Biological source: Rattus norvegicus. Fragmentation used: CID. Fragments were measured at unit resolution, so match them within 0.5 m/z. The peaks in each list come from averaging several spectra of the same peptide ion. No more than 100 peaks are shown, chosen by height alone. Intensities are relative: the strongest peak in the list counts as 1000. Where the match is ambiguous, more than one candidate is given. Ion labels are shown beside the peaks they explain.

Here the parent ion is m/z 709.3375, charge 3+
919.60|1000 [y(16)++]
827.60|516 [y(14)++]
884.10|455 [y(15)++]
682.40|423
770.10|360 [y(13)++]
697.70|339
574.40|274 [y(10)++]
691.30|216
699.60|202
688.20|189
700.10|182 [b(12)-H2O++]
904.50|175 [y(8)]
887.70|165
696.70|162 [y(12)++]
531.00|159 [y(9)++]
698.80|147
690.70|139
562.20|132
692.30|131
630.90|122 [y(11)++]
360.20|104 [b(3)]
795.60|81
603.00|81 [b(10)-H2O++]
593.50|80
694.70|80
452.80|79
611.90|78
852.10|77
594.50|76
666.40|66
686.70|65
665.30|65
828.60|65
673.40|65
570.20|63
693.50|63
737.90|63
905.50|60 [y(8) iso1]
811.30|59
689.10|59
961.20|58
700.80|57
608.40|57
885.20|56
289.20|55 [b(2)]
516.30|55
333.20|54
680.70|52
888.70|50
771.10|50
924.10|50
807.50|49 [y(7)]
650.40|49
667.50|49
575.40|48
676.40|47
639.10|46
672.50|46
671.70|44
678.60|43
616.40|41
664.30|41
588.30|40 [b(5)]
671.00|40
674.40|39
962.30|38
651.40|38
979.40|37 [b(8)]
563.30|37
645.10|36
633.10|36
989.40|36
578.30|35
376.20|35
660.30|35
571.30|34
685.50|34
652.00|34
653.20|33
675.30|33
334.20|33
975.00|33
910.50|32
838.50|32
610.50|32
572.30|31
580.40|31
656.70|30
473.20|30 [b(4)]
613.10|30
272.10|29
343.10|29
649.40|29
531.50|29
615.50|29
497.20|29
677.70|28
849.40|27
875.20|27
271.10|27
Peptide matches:
#1 C(+57.02)QALDM(+15.99)MISRPPGFSPFR	85%
#2 C(+57.02)QALDMM(+15.99)ISRPPGFSPFR	10%
The doubt is over which residue is modified.
PTMs: carbamidomethylation on C1 and oxidation on M6
Molecular formula: C92H144N26O26S3
Share of listed intensity explained: 42%
Bonds covered: 10 of 17
Order not shown by the fragments: C1-Q2, P12-R18